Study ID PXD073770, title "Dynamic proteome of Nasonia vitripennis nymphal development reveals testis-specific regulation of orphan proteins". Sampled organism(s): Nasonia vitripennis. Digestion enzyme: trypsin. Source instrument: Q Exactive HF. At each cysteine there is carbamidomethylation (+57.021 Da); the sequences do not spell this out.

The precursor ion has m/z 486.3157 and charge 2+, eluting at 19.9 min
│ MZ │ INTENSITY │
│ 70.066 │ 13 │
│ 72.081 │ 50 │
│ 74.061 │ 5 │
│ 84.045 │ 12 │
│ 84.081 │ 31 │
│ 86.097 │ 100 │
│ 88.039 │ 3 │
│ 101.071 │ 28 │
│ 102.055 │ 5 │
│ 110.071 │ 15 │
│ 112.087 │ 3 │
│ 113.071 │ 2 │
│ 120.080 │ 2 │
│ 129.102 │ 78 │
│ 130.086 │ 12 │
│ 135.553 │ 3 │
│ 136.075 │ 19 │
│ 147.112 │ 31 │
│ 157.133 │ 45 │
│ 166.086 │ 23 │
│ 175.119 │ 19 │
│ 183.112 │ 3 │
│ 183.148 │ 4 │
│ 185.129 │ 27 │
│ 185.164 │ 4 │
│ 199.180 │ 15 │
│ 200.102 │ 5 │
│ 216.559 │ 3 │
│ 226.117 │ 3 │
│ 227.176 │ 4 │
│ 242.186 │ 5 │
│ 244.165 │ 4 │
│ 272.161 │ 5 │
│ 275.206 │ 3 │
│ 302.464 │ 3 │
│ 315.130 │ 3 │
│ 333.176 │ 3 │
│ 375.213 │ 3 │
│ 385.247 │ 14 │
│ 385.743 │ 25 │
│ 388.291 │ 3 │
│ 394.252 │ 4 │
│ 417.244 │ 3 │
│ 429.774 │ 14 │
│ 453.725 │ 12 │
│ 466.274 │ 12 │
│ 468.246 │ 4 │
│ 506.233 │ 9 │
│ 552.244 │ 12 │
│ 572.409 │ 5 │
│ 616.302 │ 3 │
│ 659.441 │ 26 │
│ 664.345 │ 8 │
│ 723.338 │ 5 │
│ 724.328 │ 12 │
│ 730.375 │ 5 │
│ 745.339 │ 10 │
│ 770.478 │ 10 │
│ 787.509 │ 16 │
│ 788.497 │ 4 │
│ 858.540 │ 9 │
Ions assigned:
- 84.045: imm. Q-NH3
- 84.081: imm. K-NH3
- 86.097: imm. L/I
- 101.071: imm. Q
- 129.102: y1-H2O
- 130.086: y1-NH3
- 147.112: y1
- 157.133: a2
- 185.129: b2
- 199.180: int. IL-CO
- 200.102: int. AQ
- 227.176: int. IL
- 242.186: int. LK
- 272.161: int. SAI
- 275.206: y2
- 385.247: y7-H2O++
- 385.743: y7-NH3++
- 388.291: y3
- 394.252: y7++
- 429.774: y8++
- 572.409: y5
- 659.441: y6
- 770.478: y7-NH3
- 787.509: y7
- 858.540: y8
Candidates, best first:
  LAQSAILKK: confident, 99%
Mods: none | Molecular formula: C44H82N12O12 | Monoisotopic mass: 970.6175 Da | Precursor mass error: -0.7 ppm | Explained intensity: 64% | Backbone bonds with an ion: 7 of 8 | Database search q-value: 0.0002 | Neutral mass: 970.617 Da